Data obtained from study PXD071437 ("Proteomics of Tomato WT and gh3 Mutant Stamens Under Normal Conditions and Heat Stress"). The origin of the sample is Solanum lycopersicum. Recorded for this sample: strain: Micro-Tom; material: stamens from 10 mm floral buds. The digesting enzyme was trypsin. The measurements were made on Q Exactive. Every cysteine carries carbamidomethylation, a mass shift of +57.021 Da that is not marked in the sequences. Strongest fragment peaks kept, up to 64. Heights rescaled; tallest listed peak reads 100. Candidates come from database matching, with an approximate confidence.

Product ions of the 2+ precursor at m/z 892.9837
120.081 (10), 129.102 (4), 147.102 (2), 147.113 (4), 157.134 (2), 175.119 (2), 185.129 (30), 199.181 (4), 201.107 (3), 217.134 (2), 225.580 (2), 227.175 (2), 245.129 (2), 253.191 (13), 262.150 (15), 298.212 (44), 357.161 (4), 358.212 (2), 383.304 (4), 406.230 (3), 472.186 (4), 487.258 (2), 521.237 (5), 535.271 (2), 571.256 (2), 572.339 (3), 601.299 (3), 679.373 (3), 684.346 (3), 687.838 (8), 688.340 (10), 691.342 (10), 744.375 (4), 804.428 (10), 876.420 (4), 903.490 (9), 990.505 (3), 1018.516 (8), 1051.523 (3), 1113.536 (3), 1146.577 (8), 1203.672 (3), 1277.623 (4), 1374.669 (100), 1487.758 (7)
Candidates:
1) IAIIPMQDVLGLGSDSR, 99%
Modified residues: none | Elemental formula: C77H133N21O25S | Theoretical neutral mass: 1783.9502 Da | Error: +1.5 ppm | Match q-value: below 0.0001 | From protein: 4-alpha-glucanotransferase (LOC101250983, A0A3Q7GX01) | Residues: 515-531 | Observed mass: 1783.953 Da
What each peak is: y13+ (1374.669), b3+ (298.212), b2+ (185.129), y2+ (262.150), y7+ (691.342), y8+ (804.428), y13++ isotope (688.340), y9+ (903.490), y13++ (687.838), y11+ (1146.577), y10+ (1018.516), y14+ (1487.758), y5+ (521.237), y14++ (744.375), int PMQD (472.186), y12+ (1277.623), int PMQ (357.161), int II-CO (199.181), a2+ (157.134), int PMQDV (571.256), int II (227.175), y1+ (175.119)